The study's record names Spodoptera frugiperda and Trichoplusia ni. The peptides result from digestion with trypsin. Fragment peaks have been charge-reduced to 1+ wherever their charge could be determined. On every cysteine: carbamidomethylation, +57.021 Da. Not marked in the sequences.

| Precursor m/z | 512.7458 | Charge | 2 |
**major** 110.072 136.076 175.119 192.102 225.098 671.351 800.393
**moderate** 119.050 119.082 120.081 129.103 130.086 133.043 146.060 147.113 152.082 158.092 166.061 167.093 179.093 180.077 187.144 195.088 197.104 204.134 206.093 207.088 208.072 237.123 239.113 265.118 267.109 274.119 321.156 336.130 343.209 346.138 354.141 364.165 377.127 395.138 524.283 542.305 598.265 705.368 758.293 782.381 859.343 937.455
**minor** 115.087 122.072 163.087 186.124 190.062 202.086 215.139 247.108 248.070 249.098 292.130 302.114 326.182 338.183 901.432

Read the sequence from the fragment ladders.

From precursor m/z 512.7458 and charge 2+, the neutral mass comes to 1023.477 Da.

y ladder, starting at 19.018 for water plus a proton, read from the C-terminus:
y1 175.119: +156.101 = R
y2 338.183: +163.064 = Y
y4 524.283: +186.100 = a gap that could be S + V
y5 671.351: +147.068 = F
y6 800.393: +129.042 = E
y7 937.455: +137.062 = H
From: last y ion; to: whole peptide (MH+); difference: 87.03 = S

b ladder as read from the N-terminus, with a proton (1.007) as the base:
b2 225.098: +224.091 = a gap that could be H + S
b3 354.141: +129.043 = E

So far the sequence reads SHEF<186.100>YR, with masses in place of the unread parts.

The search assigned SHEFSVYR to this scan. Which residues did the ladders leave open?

186.100 = SV (calculated 186.100)
Total: 1023.477 Da calculated, 1023.477 Da from the precursor.

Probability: 0.99
Peak labels:
imm H	110.072
imm F	120.081
imm Y	136.076
y1-17	158.092
y1	175.119
a2	197.104
b2-18	207.088
b2	225.098
int. HE-28	239.113
int. HE-18	249.098
int. HE	267.109
y2-17	321.156
b3-18	336.130
y2	338.183
b3	354.141
y4	524.283
y5	671.351
y6-18	782.381
y6	800.393
y7	937.455